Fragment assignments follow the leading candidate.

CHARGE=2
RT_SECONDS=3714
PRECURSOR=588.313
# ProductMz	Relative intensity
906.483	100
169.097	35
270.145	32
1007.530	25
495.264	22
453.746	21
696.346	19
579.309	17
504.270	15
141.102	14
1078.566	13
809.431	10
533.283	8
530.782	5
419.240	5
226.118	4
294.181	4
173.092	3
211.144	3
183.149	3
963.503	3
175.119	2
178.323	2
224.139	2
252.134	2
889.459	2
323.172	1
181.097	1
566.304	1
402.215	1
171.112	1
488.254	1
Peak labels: 175.119 -> y1; 419.240 -> y3; 533.283 -> y4; 696.346 -> y5; 809.431 -> y6; 906.483 -> y7; 453.746 -> y7^2; 1007.530 -> y8; 504.270 -> y8^2; 1078.566 -> y9; 169.097 -> b2; 270.145 -> b3; 402.215 -> y3-NH3; 889.459 -> y7-NH3; 495.264 -> y8-H2O^2; 530.782 -> y9-H2O^2; 252.134 -> b3-H2O; 141.102 -> a2; 579.309 -> p-H2O^2; 173.092 -> AT internal; 183.149 -> PL-CO internal; 211.144 -> PL internal; 488.254 -> PLYN internal
Suggested sequence: PATPLYNPFR
How sure: confident, 99%
Share of listed intensity explained: 95% | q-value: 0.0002 | Neutral mass: 1174.611 Da | Order taken from the database: P8-F9

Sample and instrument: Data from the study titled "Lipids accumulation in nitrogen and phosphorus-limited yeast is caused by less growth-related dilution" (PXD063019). Species in the dataset: Yarrowia lipolytica and Rhodotorula toruloides. The sample: strain: IFO0880; material: cells; method: label-free data-dependent acquisition, Orbitrap Fusion Lumos. The peptides come from proteins digested with trypsin. Fragmented by HCD.